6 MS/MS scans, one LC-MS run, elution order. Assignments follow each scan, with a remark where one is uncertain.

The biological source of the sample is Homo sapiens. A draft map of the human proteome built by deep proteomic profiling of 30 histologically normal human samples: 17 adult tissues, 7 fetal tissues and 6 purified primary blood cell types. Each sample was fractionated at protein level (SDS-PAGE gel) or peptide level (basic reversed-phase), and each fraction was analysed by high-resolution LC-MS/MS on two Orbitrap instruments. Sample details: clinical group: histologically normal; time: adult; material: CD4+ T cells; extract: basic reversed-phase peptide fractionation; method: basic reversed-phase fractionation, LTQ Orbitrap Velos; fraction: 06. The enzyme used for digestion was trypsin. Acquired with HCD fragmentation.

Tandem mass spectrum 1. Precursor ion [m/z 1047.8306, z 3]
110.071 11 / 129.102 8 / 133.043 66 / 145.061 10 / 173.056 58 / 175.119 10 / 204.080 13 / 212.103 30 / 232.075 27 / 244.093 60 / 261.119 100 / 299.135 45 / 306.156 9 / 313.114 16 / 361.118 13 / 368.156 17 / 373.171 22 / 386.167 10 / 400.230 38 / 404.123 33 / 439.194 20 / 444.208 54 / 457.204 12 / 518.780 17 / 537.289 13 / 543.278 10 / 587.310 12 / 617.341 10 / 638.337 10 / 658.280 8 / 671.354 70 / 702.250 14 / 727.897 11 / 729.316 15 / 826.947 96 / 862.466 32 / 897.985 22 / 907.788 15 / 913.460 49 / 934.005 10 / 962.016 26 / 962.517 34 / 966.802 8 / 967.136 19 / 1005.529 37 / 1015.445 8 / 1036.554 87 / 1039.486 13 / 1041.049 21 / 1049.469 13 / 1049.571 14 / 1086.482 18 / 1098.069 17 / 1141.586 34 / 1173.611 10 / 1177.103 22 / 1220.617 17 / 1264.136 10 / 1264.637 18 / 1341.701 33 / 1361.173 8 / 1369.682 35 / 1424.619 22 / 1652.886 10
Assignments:
110.071  imm. H
133.043  imm. C(cam)
145.061  a(1)
173.056  b(1)
175.119  y(1)
204.080  int(AC(+57.02)-28)
212.103  int(PN)
232.075  int(AC(+57.02))
244.093  b(2)
299.135  int(PNS)
306.156  int(PAH)
386.167  int(PNSS)
400.230  y(3)
404.123  b(3)
457.204  int(PNSSA)
518.780  y(9)^2
537.289  y(4)
587.310  y(10)^2
617.341  int(PTLPAH)
638.337  y(5)
671.354  y(12)^2
702.250  b(6)
727.897  y(13)^2
826.947  y(15)^2
862.466  y(16)^2
897.985  y(17)^2
913.460  y(28)^3
962.016  y(19)^2
962.517  y(19)^2 isotope
966.802  y(29)^3
967.136  y(29)^3 isotope
1005.529  y(20)^2
1036.554  y(9)
1041.049  y(21)^2
1098.069  y(22)^2
1141.586  y(23)^2
1173.611  y(10)
1177.103  y(24)^2
1220.617  y(25)^2
1264.136  y(26)^2
1264.637  y(26)^2 isotope
1341.701  y(12)
1361.173  y(28)-17^2
1369.682  y(28)^2
1652.886  y(15)
Likeliest peptide: (+43.01)-EAC(+57.02)PNSSASNASGAAAPTLPAHPSTLTHPQR
Certainty: confident
Not ruled out: none close

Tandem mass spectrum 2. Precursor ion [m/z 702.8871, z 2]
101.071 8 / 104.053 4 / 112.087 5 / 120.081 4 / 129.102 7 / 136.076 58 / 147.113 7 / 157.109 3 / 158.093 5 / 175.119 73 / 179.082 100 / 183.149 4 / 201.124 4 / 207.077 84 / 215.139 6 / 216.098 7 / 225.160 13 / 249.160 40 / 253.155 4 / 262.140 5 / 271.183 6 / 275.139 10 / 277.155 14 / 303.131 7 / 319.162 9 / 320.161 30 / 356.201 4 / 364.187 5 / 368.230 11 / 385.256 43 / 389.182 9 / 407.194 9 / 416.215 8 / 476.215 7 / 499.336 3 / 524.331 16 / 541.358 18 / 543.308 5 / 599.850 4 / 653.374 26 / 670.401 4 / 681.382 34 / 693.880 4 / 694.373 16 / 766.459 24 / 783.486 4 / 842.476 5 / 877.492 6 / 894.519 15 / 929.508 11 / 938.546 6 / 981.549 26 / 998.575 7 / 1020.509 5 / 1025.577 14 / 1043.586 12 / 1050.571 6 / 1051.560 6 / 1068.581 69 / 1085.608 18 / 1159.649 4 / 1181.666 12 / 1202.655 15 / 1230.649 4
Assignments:
101.071  imm. Q
112.087  imm. R-17
136.076  imm. Y
157.109  y(1)-18
158.093  y(1)-17
175.119  y(1)
179.082  a(1)
201.124  int(IS)
207.077  b(1)
216.098  int(SQ)
303.131  int(SSQ)
320.161  b(2)
368.230  y(3)-17
385.256  y(3)
389.182  b(3)-18
407.194  b(3)
416.215  int(ISSQ)
476.215  b(4)-18
524.331  y(4)-17
541.358  y(4)
543.308  y(9)^2
599.850  y(10)^2
653.374  y(5)-17
670.401  y(5)
693.880  p-18^2
694.373  p-17^2
766.459  y(6)-17
783.486  y(6)
894.519  y(7)-17
981.549  y(8)-17
998.575  y(8)
1020.509  b(8)
1068.581  y(9)-17
1085.608  y(9)
1181.666  y(10)-17
1202.655  a(10)
1230.649  b(10)
Likeliest peptide: (+43.01)-YISSQIERPIR
Certainty: confident
Not ruled out: none close

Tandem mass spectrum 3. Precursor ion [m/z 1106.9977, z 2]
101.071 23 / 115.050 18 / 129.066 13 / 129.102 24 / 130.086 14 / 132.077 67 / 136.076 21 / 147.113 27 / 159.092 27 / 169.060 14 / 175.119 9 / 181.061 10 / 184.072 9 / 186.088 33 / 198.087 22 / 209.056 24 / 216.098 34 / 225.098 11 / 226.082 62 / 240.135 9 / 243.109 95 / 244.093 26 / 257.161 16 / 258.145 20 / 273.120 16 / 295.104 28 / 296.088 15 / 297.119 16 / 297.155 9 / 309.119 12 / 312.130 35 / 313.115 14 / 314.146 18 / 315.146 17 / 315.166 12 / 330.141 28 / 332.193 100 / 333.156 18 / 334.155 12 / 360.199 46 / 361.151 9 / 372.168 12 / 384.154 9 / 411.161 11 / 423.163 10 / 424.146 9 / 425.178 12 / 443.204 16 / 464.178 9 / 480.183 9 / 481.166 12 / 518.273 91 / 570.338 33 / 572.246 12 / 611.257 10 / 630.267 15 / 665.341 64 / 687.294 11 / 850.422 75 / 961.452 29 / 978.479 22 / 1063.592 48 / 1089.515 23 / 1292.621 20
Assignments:
101.071  imm. Q
129.102  y(1)-18
130.086  y(1)-17
136.076  imm. Y
147.113  y(1)
159.092  imm. W
186.088  int(QG)
198.087  int(QS-18)
216.098  int(QS)
225.098  b(2)-18
226.082  b(2)-17
243.109  b(2)
244.093  int(N(+0.98)Q)
257.161  y(2)-18
258.145  y(2)-17
273.120  int(SQG)
312.130  b(3)-18
313.115  b(3)-17
314.146  int(QQG)
315.146  int(QW)
315.166  y(3)-17
330.141  b(3)
332.193  y(3)
333.156  int(GQF)
334.155  int(FW)
372.168  int(WGQ)
443.204  int(QWQ)
464.178  int(QGYN(+0.98))
518.273  y(4)
665.341  y(5)
850.422  y(7)
961.452  y(8)-17
978.479  y(8)
1089.515  y(9)-17
1292.621  y(10)
Likeliest peptide: NQSQGYN(+0.98)QWQQGQFWGQK
Certainty: tentative
Not ruled out: NQSQ(+0.98)GYNQWQQGQFWGQK (doubtful); NQSQGYNQ(+0.98)WQQGQFWGQK (doubtful); NQSQGYNQWQQGQFWGQK via the M+1 peak (doubtful)

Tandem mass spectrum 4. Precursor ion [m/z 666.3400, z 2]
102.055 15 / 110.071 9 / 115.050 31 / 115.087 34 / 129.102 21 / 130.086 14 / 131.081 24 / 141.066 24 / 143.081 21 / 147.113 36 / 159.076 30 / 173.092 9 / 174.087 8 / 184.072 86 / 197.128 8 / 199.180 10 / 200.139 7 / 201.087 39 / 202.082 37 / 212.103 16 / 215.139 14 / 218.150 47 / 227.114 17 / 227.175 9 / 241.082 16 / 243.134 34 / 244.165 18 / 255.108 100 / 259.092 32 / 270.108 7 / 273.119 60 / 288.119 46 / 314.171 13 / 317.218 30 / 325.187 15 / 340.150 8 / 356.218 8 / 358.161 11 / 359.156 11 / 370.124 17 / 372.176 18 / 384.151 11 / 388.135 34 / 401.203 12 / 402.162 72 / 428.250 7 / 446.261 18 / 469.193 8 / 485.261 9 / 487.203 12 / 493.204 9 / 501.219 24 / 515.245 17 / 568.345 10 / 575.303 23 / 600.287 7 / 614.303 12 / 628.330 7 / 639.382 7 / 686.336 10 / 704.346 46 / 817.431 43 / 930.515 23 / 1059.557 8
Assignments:
102.055  imm. E
115.050  b(1)
129.102  y(1)-18
130.086  y(1)-17
131.081  int(SA-28)
141.066  int(SA-18)
147.113  y(1)
159.076  int(SA)
173.092  int(AE-28)
174.087  a(2)
184.072  b(2)-18
199.180  int(LI-28)
200.139  y(2)-18
201.087  int(AE)
202.082  b(2)
215.139  int(EL-28)
218.150  y(2)
227.175  int(LI)
241.082  int(EE-18)
243.134  int(EL)
255.108  b(3)-18
259.092  int(EE)
270.108  int(SAE-18)
273.119  b(3)
288.119  int(SAE)
314.171  int(AEL)
317.218  y(3)
340.150  int(EEV-18)
356.218  int(ELI)
358.161  int(EEV)
370.124  int(EEE-18)
372.176  int(IEE)
384.151  b(4)-18
388.135  int(EEE)
401.203  int(SAEL)
402.162  b(4)
428.250  y(4)-18
446.261  y(4)
485.261  int(ELIE)
487.203  int(EEEV)
501.219  int(IEEE)
515.245  b(5)
575.303  y(5)
628.330  b(6)
686.336  y(6)-18
704.346  y(6)
817.431  y(7)
930.515  y(8)
1059.557  y(9)
Likeliest peptide: (+43.01)-ASAELIEEEVAK
Certainty: confident
Not ruled out: none close

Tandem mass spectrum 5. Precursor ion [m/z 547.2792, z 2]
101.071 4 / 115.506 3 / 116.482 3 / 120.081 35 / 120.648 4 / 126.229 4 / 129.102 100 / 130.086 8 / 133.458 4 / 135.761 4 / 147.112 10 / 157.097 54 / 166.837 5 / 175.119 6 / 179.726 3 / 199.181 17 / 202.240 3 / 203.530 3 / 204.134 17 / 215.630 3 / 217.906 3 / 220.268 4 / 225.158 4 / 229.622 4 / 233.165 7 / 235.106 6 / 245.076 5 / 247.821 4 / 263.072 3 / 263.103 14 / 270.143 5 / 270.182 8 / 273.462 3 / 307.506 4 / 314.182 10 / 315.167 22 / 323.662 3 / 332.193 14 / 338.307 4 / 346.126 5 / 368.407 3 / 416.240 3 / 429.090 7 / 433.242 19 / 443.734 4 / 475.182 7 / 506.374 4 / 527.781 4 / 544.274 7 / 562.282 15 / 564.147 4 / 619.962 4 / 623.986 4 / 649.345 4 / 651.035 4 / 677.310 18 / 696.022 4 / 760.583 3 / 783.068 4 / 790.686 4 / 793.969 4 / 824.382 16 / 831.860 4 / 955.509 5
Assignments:
101.071  imm. Q
120.081  imm. F
129.102  a(1)
130.086  y(1)-17
147.112  y(1)
157.097  b(1)
204.134  y(2)
235.106  int(FD-28)
245.076  int(DE)
263.103  int(FD)
270.182  b(2)
314.182  y(3)-18
315.167  y(3)-17
332.193  y(3)
346.126  int(DET)
433.242  y(4)
544.274  y(5)-18
562.282  y(5)
677.310  y(6)
824.382  y(7)
Likeliest peptide: (+43.01)-LLFDETQGK
Certainty: confident
Not ruled out: none close

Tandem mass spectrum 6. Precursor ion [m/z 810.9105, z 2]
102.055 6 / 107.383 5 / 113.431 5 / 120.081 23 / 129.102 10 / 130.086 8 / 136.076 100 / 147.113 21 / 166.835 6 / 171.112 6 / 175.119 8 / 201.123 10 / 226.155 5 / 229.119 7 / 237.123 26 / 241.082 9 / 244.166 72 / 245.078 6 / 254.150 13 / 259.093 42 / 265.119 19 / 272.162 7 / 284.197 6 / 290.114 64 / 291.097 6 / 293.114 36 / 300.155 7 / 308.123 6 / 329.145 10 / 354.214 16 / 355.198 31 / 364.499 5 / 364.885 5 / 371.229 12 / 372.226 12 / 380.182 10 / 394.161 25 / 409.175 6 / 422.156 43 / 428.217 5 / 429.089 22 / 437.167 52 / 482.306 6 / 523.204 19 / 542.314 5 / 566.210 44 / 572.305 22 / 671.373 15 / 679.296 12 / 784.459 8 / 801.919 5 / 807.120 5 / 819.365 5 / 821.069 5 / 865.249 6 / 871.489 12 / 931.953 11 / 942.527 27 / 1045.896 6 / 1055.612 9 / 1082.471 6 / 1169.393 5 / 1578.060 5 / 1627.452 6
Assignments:
102.055  imm. E
129.102  y(1)-18
130.086  y(1)-17
136.076  imm. Y
147.113  y(1)
171.112  int(VA)
201.123  int(SL)
226.155  y(2)-18
241.082  int(EE-18)
244.166  y(2)
254.150  int(IAS-18)
259.093  int(EE)
265.119  int(YE-28)
272.162  int(IAS)
284.197  int(LVA)
290.114  b(2)-18
293.114  int(YE)
300.155  int(VAE)
308.123  b(2)
329.145  int(AEQ)
354.214  y(3)-18
355.198  y(3)-17
371.229  int(ASLV)
372.226  y(3)
409.175  a(3)
422.156  int(YEE)
428.217  int(VAEQ)
437.167  b(3)
566.210  b(4)
572.305  y(5)
671.373  y(6)
679.296  b(5)
784.459  y(7)
871.489  y(8)
942.527  y(9)
1055.612  y(10)
Likeliest peptide: (+43.01)-TYEEIASLVAEQPK
Certainty: confident
Not ruled out: none close